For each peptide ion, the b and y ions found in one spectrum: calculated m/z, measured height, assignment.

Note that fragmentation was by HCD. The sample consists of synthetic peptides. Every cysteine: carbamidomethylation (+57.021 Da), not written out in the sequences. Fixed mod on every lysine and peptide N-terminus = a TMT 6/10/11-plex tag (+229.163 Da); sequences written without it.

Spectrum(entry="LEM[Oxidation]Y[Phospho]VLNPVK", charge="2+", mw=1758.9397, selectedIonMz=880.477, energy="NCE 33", peak_list=[(343.254, 38, "b1"), (376.276, 83, "y1"), (472.297, 37, "b2"), (475.344, 5, "y2"), (572.397, 100, "y3"), (619.332, 6, "b3"), (686.440, 31, "y4"), (862.362, 5, "b4"), (898.592, 7, "y6"), (961.430, 8, "b5"), (1074.514, 8, "b6"), (1141.622, 3, "y7"), (1188.557, 21, "b7"), (1285.610, 1, "b8"), (1288.657, 3, "y8"), (1384.678, 7, "b9"), (1417.700, 1, "y9")])

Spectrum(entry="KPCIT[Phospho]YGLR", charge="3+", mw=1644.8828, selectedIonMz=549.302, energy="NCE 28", peak_list=[(175.119, 43, "y1"), (288.203, 6, "y2"), (294.218, 100, "b1++"), (342.744, 2, "b2++"), (345.224, 12, "y3"), (422.759, 12, "b3++"), (479.301, 18, "b4++"), (508.288, 65, "y4"), (530.238, 10, "y8++"), (569.808, 7, "b5++"), (587.428, 19, "b1"), (679.851, 11, "b7++"), (736.393, 11, "b8++"), (1059.469, 7, "y8")])

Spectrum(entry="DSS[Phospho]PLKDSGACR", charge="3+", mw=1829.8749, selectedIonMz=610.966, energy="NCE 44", peak_list=[(175.119, 67, "y1"), (335.150, 6, "y2"), (345.197, 57, "b1"), (406.187, 3, "y3"), (432.229, 18, "b2"), (463.208, 8, "y4"), (511.766, 4, "y7++"), (550.240, 100, "y5"), (568.308, 10, "y8++"), (616.835, 29, "y9++"), (665.267, 14, "y6")])

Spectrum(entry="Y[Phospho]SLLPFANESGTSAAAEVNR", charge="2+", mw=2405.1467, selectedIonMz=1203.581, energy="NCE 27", peak_list=[(175.119, 8, "y1"), (289.162, 5, "y2"), (388.230, 9, "y3"), (473.200, 9, "b1"), (517.273, 4, "y4"), (560.232, 7, "b2"), (588.310, 7, "y5"), (659.347, 6, "y6"), (673.316, 17, "b3"), (786.400, 100, "b4"), (817.416, 7, "y8"), (975.485, 7, "y10"), (1030.521, 5, "b6"), (1062.517, 11, "y11"), (1101.558, 6, "b7"), (1191.560, 6, "y12"), (1305.603, 6, "y13"), (1344.644, 8, "b9"), (1376.640, 4, "y14"), (1620.761, 51, "y16"), (1733.845, 4, "y17")])